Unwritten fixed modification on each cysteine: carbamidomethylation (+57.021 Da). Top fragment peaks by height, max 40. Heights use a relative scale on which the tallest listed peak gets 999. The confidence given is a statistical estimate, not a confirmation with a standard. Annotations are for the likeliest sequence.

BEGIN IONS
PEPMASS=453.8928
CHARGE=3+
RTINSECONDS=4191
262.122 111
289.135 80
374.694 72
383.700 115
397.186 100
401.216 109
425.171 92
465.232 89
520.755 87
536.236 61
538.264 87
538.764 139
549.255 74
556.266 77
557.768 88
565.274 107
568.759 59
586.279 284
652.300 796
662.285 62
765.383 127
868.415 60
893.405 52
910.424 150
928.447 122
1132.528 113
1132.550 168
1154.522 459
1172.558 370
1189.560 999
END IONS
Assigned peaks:
425.171 y3
538.264 y4
652.300 y6
928.447 y8
1132.528 y10
1189.560 y11
765.383 b8
289.135 y5-H2O++
910.424 y8-H2O
557.768 y10-H2O++
586.279 y11-H2O++
Match: AVGGFYIGGLPER plus an aluminium ion in place of three protons (+23.958 Da), site not determined
Confidence: 90%

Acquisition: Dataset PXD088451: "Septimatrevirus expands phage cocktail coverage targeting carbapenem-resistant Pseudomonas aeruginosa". Digestion of the proteins employed trypsin. The measurements were made on timsTOF HT.